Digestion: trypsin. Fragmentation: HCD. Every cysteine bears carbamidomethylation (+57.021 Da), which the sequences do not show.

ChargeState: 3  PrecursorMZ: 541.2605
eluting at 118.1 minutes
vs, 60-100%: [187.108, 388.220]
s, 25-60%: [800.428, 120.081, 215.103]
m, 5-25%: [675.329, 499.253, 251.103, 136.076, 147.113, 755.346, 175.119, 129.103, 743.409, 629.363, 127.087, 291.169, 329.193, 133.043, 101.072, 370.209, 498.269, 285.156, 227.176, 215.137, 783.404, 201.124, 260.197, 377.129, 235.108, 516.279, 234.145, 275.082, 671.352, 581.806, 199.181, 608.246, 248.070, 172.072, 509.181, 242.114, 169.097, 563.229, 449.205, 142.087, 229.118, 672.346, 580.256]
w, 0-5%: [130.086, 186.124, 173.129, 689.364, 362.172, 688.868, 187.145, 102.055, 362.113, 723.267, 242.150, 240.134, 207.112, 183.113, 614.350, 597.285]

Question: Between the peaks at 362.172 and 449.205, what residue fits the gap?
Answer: Subtraction gives 87.033, which matches the residue mass of serine (S) (87.032).

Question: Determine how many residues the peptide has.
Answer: 15 residues in total.

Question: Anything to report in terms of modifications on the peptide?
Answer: None.

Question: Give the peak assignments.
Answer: 101.072 [immonium Q], 120.081 [immonium F], 129.103 [y1-H2O], 130.086 [y1-NH3], 133.043 [immonium C(cam)], 147.113 [y1], 172.072 [internal GN], 187.108 [a2], 207.112 [internal FS-CO], 215.103 [b2], 234.145 [y2], 235.108 [internal FS], 242.114 [internal PGS], 242.150 [internal LQ], 248.070 [internal SC], 275.082 [internal CN], 285.156 [internal GNL], 291.169 [y3], 362.113 [internal SCN], 362.172 [b3], 370.209 [y4-H2O], 388.220 [y4], 449.205 [b4], 498.269 [y5-H2O], 499.253 [y5-NH3], 509.181 [internal FSCN], 516.279 [y5], 629.363 [y6], 743.409 [y7], 783.404 [y8-NH3], 800.428 [y8]

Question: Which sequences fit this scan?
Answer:
#1 DVFSCNVGNLQPGSK: confident

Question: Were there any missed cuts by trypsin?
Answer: Count: 0.

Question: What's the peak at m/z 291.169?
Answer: The peak at m/z 291.169 comes from y3, that is, the last 3 residues (GSK), charge 1+.

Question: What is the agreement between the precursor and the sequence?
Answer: The calculated value is m/z 541.2595, and the resulting error is +1.9 ppm.